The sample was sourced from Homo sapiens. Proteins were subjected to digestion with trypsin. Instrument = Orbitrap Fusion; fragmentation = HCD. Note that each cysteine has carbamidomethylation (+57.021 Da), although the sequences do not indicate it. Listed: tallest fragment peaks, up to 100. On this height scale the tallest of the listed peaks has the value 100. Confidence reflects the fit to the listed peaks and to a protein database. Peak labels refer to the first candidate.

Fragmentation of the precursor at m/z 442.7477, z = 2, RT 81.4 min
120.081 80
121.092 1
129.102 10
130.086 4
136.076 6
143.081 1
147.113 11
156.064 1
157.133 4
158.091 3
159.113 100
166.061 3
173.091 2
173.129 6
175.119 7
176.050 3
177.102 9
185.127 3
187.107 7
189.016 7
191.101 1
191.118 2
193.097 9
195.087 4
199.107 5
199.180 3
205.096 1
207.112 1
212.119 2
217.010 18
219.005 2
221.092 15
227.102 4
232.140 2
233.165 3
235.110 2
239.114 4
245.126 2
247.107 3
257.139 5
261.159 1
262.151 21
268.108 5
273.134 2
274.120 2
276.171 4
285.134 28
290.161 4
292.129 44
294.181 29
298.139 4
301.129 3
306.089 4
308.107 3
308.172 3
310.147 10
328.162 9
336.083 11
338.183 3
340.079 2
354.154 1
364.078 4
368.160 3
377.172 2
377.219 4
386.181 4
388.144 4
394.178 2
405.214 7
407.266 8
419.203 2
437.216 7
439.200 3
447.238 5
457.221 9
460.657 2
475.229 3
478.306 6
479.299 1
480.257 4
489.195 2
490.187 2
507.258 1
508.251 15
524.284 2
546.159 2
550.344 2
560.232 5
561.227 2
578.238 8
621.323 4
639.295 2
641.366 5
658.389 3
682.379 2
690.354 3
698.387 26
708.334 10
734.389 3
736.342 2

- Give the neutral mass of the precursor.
  883.481 Da, where the mass equals 2 times (m/z − 1.00728).

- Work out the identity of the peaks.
  y1 +K (147.113), y2 +F (294.181), y3 +I (407.266), y4 +A (478.306), y5 +Y (641.366), y6 +G (698.387), b2 +SV (187.107), y1-H2O (129.102), y1-NH3 (130.086), y2-H2O (276.171), a2 (159.113), int(GYA) (292.129), int(GYAI) (405.214), immonium F (120.081), immonium Y (136.076)

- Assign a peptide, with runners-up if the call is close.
  - SVGYAIFK | 0.99

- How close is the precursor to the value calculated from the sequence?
  We calculate m/z 442.7475, so the error is +0.6 ppm.

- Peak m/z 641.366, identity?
  At m/z 641.366: y5, corresponding to the last 5 residues (YAIFK), charge 1+.

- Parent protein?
  Nucleolar protein 58 (NOP58, Q9Y2X3), residues 8 to 15.

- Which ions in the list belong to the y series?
  y1, y2, y3, y4, y5 and y6.